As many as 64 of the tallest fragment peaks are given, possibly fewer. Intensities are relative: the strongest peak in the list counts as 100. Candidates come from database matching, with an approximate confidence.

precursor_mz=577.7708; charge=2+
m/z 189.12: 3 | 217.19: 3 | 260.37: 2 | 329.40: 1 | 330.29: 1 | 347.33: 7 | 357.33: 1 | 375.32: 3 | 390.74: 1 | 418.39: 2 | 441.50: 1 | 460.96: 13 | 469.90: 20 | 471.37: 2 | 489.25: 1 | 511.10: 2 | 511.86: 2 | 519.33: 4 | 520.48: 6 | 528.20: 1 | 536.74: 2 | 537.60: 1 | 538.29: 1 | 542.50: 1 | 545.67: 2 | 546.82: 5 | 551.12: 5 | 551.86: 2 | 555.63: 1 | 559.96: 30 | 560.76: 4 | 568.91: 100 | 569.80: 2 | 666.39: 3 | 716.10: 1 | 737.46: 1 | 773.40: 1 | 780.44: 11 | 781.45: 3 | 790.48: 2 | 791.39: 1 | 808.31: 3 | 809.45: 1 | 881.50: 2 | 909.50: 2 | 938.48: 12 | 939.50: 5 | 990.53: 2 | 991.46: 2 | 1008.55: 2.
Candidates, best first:
- DTGTNM(+15.99)TASLK [0.99]
Mods: oxidation on M6
Molecular formula: C45H79N13O20S
Calculated mass: 1153.5285 Da
Mass error: -1.3 ppm
Backbone bonds with an ion: 8 of 10
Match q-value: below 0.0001
Precursor neutral mass: 1153.527 Da
Fragment assignments: 189.12 (a2); 217.19 (b2); 347.33 (y3); 375.32 (b4); 460.96 (y9-H2O^2); 469.90 (y9^2); 489.25 (b5); 519.33 (y5); 520.48 (y10^2); 568.91 (parent-H2O^2); 666.39 (y6); 780.44 (y7); 781.45 (y7+i); 790.48 (b8-H2O); 808.31 (b8); 809.45 (b8+i); 881.50 (y8); 938.48 (y9); 939.50 (y9+i); 1008.55 (b10)

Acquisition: Species listed for the study: Bathymodiolus thermophilus and Bathymodiolus azoricus. Conditions of this sample: material: gill tissue. Proteolytic enzyme: trypsin. Fragment m/z values are accurate only to about 0.5.